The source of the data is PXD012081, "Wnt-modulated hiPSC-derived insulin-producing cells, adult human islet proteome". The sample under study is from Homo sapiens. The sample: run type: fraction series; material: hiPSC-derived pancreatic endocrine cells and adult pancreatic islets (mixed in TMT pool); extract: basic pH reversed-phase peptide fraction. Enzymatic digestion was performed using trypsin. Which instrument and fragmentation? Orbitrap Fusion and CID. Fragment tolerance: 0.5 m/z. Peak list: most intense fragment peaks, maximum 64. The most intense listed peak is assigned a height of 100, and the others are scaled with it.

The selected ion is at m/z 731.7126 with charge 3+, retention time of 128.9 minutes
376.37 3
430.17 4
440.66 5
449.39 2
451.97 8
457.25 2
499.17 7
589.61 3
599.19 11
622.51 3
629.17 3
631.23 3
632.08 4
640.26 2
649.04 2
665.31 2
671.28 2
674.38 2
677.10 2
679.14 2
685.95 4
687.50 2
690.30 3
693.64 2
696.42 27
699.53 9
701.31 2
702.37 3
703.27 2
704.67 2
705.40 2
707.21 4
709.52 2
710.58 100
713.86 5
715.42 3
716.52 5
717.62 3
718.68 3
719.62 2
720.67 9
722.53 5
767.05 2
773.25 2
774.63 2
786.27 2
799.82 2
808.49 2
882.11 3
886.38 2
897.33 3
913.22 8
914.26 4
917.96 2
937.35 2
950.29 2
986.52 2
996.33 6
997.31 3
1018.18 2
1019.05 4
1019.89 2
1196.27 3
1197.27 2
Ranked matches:
- [TMT6plex]-EAPYM[Oxidation]LPEDVFVERPR: 0.70
Neutral mass: 2192.116 Da
Fragment annotation: 430.17: b2, 622.51: y10 2+, 690.30: b4